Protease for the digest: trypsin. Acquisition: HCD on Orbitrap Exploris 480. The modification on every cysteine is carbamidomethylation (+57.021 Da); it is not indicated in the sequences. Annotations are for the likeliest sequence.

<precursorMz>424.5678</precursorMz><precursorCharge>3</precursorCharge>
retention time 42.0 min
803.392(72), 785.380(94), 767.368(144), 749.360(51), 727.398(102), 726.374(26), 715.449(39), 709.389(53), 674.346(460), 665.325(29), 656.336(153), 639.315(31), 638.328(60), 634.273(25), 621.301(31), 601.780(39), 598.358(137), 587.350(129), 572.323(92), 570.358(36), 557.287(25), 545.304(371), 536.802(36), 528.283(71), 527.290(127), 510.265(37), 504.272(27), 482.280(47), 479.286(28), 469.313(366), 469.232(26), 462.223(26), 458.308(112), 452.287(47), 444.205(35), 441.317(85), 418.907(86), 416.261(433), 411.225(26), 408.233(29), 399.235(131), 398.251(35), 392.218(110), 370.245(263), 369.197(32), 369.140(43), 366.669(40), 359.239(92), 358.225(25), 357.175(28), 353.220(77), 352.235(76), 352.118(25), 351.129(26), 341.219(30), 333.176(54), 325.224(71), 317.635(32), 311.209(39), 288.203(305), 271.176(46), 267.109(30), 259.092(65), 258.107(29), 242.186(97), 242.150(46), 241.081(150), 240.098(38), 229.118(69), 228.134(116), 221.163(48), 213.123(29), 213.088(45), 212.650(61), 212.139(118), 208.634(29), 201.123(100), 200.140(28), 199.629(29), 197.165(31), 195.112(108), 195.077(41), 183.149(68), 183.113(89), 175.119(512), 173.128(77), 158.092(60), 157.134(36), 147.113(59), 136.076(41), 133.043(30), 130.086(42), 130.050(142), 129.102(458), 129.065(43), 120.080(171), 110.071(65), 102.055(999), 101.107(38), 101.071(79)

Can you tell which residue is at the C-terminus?
R, arginine.

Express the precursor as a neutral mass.
1270.682 Da, found by subtracting 1.00728 from the m/z and multiplying the difference by 3.

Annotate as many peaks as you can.
- 175.119: y1
- 288.203: y2
- 416.261: y3
- 208.634: y3 2+
- 545.304: y4
- 674.346: y5
- 803.392: y6
- 242.186: b2
- 370.245: b3
- 469.313: b4
- 598.358: b5
- 727.398: b6
- 158.092: y1-NH3
- 271.176: y2-NH3
- 398.251: y3-H2O
- 399.235: y3-NH3
- 527.290: y4-H2O
- 528.283: y4-NH3
- 656.336: y5-H2O
- 785.380: y6-H2O
- 352.235: b3-H2O
- 353.220: b3-NH3
- 452.287: b4-NH3
- 709.389: b6-H2O
- 101.107: a1
- 441.317: a4
- 570.358: a5
- 201.123: int VE-CO
- 228.134: int QV
- 229.118: int VE
- 240.098: int EQ-H2O
- 241.081: int EE-H2O
- 242.150: int IQ
- 258.107: int EQ
- 259.092: int EE
- 341.219: int IQV
- 357.175: int QVE
- 101.071: Q immonium
- 102.055: E immonium

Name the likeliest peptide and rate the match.
KIQVEEEQLR
Est. probability: 99%
Probable co-eluting peptide: KADLEKEVALR (3+), giving b2 200.140, y3 359.239, y4 458.308, y5 587.350, y6 715.449